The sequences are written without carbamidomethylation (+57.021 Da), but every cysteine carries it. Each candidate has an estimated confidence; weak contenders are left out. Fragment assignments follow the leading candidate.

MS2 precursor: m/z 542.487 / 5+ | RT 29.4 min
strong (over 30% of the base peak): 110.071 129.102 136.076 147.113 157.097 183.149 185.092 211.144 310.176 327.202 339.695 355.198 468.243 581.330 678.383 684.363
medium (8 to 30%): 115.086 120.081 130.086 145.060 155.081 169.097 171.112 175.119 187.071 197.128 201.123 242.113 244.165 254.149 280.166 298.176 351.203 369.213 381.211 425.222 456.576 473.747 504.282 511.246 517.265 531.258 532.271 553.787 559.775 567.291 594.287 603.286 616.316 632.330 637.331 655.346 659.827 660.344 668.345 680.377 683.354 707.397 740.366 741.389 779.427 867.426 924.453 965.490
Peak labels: y1 147.11, y2 310.18, y3 381.21, y4 468.24, y5 581.33, y6 678.38, y6(2+) 339.70, y7 779.43, y9 965.49, b2 185.09, b9 867.43, b10 924.45, b11(2+) 531.26, b13(2+) 603.29, b14(2+) 659.83, y1-H2O 129.10, y1-NH3 130.09, b13-H2O(2+) 594.29, a2 157.10, int(SG) 145.06, int(PA) 169.10, int(AV) 171.11, int(PL-CO) 183.15, int(GE) 187.07, int(LS) 201.12, int(PL) 211.14, int(PSG) 242.11, int(PLS-H2O) 280.17, int(PLS) 298.18, int(PLSG) 355.20, int(PLSA) 369.21, imm H 110.07, imm Y 136.08
Shortlist:
#1 SPSGDRPAVGHSGLKPLSGETPLSAYK	99%
Elemental formula: C118H190N34O39; Calculated monoisotopic mass: 2707.3929 Da; Intensity explained: 71%; Measured neutral mass: 2707.399 Da

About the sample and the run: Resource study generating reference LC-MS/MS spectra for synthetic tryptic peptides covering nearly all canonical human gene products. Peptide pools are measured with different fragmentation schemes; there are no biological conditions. Fragmented by HCD. The sample consists of synthetic peptides.